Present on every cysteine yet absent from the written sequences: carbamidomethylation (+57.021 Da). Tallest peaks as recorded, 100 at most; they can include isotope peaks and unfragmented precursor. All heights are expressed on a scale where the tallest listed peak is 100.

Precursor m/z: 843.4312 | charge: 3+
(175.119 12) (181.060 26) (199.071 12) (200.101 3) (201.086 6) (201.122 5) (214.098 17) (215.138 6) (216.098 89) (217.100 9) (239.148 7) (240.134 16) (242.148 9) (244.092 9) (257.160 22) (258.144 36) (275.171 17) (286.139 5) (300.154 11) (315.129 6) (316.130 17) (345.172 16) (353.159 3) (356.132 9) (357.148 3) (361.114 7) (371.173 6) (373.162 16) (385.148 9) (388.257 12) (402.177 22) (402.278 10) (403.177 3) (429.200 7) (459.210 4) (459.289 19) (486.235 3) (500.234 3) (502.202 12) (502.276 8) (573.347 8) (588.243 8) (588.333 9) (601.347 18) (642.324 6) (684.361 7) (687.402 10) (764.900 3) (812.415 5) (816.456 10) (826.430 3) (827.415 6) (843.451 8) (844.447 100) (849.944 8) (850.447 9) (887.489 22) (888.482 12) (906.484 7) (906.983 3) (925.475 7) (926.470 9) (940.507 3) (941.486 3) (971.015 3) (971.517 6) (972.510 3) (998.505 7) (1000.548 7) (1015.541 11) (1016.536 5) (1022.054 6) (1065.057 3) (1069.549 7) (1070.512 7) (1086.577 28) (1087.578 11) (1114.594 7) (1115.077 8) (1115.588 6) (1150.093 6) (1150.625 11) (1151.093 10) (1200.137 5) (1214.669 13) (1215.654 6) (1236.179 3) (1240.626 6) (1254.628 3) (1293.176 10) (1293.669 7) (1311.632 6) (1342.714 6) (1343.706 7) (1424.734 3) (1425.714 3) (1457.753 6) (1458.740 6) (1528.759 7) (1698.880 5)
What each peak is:
ion	m/z
y2+ +QK	275.171
y3+ +I	388.257
y4+ +A	459.289
y5+ +E	588.333
y6+ +V	687.402
y8+ +AE	887.489
y9+ +Q	1015.541
y10+ +A	1086.577
y11+ +K	1214.669
y12+ +E	1343.706
y13+ +N	1457.753
y14++ +A	764.900
y16+ +GL	1698.880
y16++	849.944
y17++ +I	906.484
y18++ +E	971.015
b2+ +SQ	216.098
b3+ +W	402.177
y2-H2O+	257.160
y2-NH3+	258.144
y9-NH3+	998.505
y10-NH3+	1069.549
b2-NH3+	199.071
b3-NH3+	385.148
internal AQ	200.101
internal AE	201.086
internal IQ	242.148
internal NE	244.092
internal EIG	300.154
internal ANE	315.129
internal WE	316.130
internal WW-CO	345.172
internal WW	373.162
internal AEVE	429.200
internal WEIG	486.235
b2+ isotope	217.100
b3+ isotope	403.177
y16++ isotope	850.447
y17++ isotope	906.983
y18++ isotope	971.517
y9+ isotope	1016.536
y10+ isotope	1087.578
Peptide call: SQWWEIGLANEKAQAEVEAIQK - high, 99%
PTMs: none; Chemical formula: C113H174N30O36; Theoretical neutral mass: 2527.2707 Da; Error: +0.4 ppm; Explained intensity: 51%; Bonds covered: 17 of 21; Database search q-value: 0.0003; Precursor neutral mass: 2527.272 Da; Order taken from the database: S1-Q2, G7-L8, A15-E16, Q21-K22

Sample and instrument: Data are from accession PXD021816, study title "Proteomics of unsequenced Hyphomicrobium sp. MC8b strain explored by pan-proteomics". Species of origin: Hyphomicrobium sp. MC8b. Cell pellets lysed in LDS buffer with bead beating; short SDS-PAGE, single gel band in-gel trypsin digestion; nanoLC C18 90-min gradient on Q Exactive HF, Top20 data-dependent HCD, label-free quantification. Conditions of this sample: strain: MC8b; material: cells; medium: mineral minimal medium; time: exponential phase; genome: PRJEB40967. Proteolytic enzyme: trypsin. Instrument = Q Exactive HF.